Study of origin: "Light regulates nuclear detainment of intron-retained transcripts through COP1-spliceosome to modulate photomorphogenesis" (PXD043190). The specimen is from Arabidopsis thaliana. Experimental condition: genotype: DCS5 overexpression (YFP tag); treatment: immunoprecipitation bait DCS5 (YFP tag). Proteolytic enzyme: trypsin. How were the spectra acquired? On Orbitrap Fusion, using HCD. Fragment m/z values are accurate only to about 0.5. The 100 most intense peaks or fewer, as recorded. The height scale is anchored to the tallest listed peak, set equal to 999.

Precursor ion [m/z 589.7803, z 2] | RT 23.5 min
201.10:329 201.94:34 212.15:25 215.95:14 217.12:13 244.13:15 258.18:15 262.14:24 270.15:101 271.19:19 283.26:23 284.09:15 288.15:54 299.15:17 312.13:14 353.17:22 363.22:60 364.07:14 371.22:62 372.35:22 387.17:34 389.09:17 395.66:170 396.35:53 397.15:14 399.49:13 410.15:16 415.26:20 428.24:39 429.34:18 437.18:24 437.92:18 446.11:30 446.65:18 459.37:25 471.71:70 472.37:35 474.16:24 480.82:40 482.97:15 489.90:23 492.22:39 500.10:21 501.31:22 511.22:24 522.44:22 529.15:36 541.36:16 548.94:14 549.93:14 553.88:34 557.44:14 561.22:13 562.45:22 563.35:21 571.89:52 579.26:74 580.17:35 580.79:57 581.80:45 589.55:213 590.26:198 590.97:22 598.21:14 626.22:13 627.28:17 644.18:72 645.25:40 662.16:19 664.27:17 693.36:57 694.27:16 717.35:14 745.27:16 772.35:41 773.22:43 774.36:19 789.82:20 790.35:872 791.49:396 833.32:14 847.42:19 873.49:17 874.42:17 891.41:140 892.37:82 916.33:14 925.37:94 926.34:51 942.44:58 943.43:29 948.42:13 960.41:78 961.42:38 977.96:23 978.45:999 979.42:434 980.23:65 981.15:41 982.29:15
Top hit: SISTPNSETDK, probability 99%
PTMs: none | Elemental formula: C47H79N13O22 | Calculated monoisotopic mass: 1177.5463 Da | Matched intensity: 63% | Bond coverage: 8 of 10 | Measured neutral mass: 1177.546 Da | Specificity: one end was not made by the enzyme
Explained peaks:
y9 978.45
y7 790.35
y9 M+1 979.42
y7 M+1 791.49
b2 201.10
y7²⁺ 395.66
y8 891.41
b3-H2O 270.15
y8 M+1 892.37
y9-H2O 960.41
y5 579.26
b4-H2O 371.22
y3 363.22
y6 693.36
b3 288.15
y7-H2O 772.35
y4 492.22
y5 M+1 580.17
y2 262.14
b4-H2O M+1 372.35
y6 M+1 694.27
y3 M+1 364.07